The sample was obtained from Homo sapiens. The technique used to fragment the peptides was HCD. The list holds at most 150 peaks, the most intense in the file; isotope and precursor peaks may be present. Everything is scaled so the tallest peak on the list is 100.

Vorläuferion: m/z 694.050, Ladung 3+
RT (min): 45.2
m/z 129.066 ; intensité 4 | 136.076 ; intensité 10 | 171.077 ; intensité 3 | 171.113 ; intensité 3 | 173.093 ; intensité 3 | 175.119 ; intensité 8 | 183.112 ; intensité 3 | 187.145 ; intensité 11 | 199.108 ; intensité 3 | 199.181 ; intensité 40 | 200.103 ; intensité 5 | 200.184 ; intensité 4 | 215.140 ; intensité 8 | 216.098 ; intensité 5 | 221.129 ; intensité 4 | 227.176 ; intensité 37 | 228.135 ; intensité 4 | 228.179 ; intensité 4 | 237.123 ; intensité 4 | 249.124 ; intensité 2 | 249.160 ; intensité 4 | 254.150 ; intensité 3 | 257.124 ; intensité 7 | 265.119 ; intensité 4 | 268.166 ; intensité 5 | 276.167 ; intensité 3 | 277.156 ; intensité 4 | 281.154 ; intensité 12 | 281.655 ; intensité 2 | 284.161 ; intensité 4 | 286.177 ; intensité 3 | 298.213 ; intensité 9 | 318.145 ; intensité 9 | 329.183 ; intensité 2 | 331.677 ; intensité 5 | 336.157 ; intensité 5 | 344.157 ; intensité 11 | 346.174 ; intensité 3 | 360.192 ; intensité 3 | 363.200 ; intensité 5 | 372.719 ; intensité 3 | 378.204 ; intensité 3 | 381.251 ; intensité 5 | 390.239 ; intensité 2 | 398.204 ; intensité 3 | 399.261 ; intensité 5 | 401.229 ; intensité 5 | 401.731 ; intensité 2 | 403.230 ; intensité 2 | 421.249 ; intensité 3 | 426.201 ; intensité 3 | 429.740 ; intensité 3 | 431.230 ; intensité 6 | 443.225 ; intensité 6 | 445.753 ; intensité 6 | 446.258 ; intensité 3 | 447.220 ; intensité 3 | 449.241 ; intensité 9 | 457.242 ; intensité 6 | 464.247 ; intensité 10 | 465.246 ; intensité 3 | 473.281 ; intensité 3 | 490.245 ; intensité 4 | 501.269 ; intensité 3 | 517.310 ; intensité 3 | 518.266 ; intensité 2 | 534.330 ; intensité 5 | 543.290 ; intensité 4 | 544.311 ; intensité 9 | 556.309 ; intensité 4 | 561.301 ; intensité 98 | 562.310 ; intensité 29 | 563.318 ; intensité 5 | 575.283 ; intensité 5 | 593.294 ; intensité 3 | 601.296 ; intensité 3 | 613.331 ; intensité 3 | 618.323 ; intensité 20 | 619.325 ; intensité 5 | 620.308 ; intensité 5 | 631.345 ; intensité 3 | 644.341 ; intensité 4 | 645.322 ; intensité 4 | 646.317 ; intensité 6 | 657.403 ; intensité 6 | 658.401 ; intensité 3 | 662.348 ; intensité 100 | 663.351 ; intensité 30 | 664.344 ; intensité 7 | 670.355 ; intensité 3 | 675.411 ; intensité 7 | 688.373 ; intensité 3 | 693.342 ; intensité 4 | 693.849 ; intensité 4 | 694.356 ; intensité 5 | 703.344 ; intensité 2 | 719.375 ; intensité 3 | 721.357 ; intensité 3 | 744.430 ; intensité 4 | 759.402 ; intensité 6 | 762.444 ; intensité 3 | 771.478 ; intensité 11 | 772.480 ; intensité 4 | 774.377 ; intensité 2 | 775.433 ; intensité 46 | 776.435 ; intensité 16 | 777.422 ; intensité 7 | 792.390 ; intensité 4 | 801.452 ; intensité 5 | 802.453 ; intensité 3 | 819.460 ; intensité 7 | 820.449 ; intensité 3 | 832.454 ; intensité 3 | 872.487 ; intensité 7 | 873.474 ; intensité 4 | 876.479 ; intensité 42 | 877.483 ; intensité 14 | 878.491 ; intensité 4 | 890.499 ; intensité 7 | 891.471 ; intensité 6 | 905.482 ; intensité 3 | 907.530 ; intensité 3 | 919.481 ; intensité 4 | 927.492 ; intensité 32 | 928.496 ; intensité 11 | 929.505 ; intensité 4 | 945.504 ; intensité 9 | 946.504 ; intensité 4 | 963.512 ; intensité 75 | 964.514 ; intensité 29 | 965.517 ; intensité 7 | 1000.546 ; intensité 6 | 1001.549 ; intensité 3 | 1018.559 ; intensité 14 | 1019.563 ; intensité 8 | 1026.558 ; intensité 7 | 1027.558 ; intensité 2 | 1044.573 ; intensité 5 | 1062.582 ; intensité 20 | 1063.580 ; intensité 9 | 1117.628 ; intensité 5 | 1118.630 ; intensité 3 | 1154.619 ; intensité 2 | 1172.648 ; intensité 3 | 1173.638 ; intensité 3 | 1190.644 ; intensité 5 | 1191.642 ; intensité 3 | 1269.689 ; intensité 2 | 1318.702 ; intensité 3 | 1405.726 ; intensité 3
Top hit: ILATYLSGAQVSTITPTSTR
P(correct): 99%
Not ruled out: nothing close
Cleavages seen: 17 of 19
Protein's organism: Homo sapiens
Precursor neutral mass: 2079.128 Da
Stretches of unproven order: Y5-L6
Assigned peaks:
129.066 → internal-GA
136.076 → imm. Y
171.113 → internal-TP-28
173.093 → internal-AT
175.119 → y1
187.145 → internal-TI-28
199.108 → internal-TP
199.181 → a2
200.103 → internal-AQ
200.184 → a2 isotope
215.140 → internal-TI
216.098 → internal-SGA
227.176 → b2
228.135 → internal-QV
228.179 → b2 isotope
237.123 → internal-TY-28
249.160 → internal-YL-28
257.124 → internal-GAQ
265.119 → internal-TY
268.166 → internal-LAT-18
276.167 → y2
277.156 → internal-YL
281.154 → y5(2+)
281.655 → y5(2+) isotope
286.177 → internal-LAT
298.213 → b3
318.145 → internal-ATY-18
329.183 → internal-LSGA
331.677 → y6(2+)
336.157 → internal-ATY
344.157 → internal-SGAQ
346.174 → y3-17
360.192 → internal-TYL-18
363.200 → y3
378.204 → internal-TYL
381.251 → b4-18
399.261 → b4
429.740 → y8-18(2+)
447.220 → y4-17
449.241 → internal-LATY
464.247 → y4
543.290 → y5-18
544.311 → b5-18
561.301 → y5
631.345 → y12(2+)
644.341 → y6-18
645.322 → y6-17
657.403 → b6-18
658.401 → b6-18 isotope
662.348 → y6
663.351 → y6 isotope
675.411 → b6
688.373 → precursor-17(3+)
744.430 → b7-18
762.444 → b7
775.433 → y7
776.435 → y7 isotope
801.452 → b8-18
802.453 → b8-18 isotope
819.460 → b8
872.487 → b9-18
876.479 → y8
877.483 → y8 isotope
878.491 → y8 2nd isotope
890.499 → b9
927.492 → y18(2+)
945.504 → y9-18
946.504 → y9-18 isotope
963.512 → y9
964.514 → y9 isotope
965.517 → y9 2nd isotope
1000.546 → b10-18
1001.549 → b10-18 isotope
1018.559 → b10
1019.563 → b10 isotope
1044.573 → y10-18
1062.582 → y10
1063.580 → y10 isotope
1117.628 → b11
1118.630 → b11 isotope
1190.644 → y11
1191.642 → y11 isotope
1318.702 → y13
1405.726 → y14